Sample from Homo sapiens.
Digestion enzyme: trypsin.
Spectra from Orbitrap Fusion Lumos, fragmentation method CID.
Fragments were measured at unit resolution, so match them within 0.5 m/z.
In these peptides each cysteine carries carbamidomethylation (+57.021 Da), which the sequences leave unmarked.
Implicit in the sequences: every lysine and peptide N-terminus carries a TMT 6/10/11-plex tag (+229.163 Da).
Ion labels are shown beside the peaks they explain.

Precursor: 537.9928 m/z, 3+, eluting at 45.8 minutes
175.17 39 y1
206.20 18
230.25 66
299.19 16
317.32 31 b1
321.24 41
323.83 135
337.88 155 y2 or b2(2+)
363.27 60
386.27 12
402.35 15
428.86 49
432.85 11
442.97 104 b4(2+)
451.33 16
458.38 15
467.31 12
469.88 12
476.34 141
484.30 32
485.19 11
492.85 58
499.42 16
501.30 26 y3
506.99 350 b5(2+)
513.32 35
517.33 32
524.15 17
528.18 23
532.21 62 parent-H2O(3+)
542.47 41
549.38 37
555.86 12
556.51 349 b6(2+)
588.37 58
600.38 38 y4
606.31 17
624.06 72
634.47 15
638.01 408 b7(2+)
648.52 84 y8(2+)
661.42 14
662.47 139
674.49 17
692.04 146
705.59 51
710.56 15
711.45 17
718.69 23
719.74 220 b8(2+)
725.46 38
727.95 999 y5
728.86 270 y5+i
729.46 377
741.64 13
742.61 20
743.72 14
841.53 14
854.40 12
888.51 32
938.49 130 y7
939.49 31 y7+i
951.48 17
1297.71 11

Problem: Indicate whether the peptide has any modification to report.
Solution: None.

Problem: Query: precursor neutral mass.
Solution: The calculation (m/z − 1.00728) × 3 returns 1610.957 Da.

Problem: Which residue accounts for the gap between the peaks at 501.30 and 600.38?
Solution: Delta = 99.08; match: valine (V) (residue mass 99.07).

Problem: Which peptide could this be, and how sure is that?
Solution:
* SKPLQVYYR (secure)

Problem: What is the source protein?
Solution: T-cell surface glycoprotein CD3 gamma chain (CD3G, P09693), residues 94 to 102.